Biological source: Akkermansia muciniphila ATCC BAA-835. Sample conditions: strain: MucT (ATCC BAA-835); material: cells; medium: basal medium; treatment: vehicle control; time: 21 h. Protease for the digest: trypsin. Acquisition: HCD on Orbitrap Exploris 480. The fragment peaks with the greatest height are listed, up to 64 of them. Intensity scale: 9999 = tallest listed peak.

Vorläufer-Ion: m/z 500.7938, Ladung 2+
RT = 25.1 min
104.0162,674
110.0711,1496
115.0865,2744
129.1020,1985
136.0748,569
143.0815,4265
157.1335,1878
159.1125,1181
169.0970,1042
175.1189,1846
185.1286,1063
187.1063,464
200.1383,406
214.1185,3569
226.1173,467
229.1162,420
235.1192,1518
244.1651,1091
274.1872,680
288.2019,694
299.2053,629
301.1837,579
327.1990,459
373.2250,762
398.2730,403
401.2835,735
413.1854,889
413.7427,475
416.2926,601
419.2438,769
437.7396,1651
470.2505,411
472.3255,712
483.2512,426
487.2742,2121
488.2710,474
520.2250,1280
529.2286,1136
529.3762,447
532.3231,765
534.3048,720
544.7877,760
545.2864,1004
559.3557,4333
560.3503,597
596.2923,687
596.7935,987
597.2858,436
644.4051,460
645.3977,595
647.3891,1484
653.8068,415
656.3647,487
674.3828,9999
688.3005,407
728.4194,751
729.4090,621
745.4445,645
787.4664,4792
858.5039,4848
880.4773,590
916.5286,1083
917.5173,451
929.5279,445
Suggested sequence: AAALDSALIR
Estimated probability: 0.99
Molecular formula: C43H77N13O14
Calculated mass: 999.5713 Da
Precursor mass error: +1.8 ppm
Intensity explained: 53%
Cleavages seen: 8 of 9
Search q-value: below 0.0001
Assigned peaks:
104.0162,674 ?
110.0711,1496 ?
115.0865,2744 a2
129.1020,1985 ?
136.0748,569 ?
143.0815,4265 b2
157.1335,1878 internal AL-CO
159.1125,1181 ?
169.0970,1042 ?
175.1189,1846 y1
185.1286,1063 internal AL
187.1063,464 ?
200.1383,406 ?
214.1185,3569 b3
226.1173,467 ?
229.1162,420 internal LD
235.1192,1518 ?
244.1651,1091 ?
274.1872,680 ?
288.2019,694 y2
299.2053,629 a4
301.1837,579 ?
327.1990,459 b4
373.2250,762 ?
398.2730,403 ?
401.2835,735 y3
413.1854,889 ?
413.7427,475 ?
416.2926,601 ?
419.2438,769 ?
437.7396,1651 ?
470.2505,411 ?
472.3255,712 y4
483.2512,426 ?
487.2742,2121 ?
488.2710,474 ?
520.2250,1280 ?
529.2286,1136 ?
529.3762,447 ?
532.3231,765 ?
534.3048,720 ?
544.7877,760 ?
545.2864,1004 ?
559.3557,4333 y5
560.3503,597 ?
596.2923,687 ?
596.7935,987 ?
597.2858,436 ?
644.4051,460 ?
645.3977,595 ?
647.3891,1484 ?
653.8068,415 ?
656.3647,487 ?
674.3828,9999 y6
688.3005,407 ?
728.4194,751 ?
729.4090,621 ?
745.4445,645 ?
787.4664,4792 y7
858.5039,4848 y8
880.4773,590 ?
916.5286,1083 ?
917.5173,451 ?
929.5279,445 ?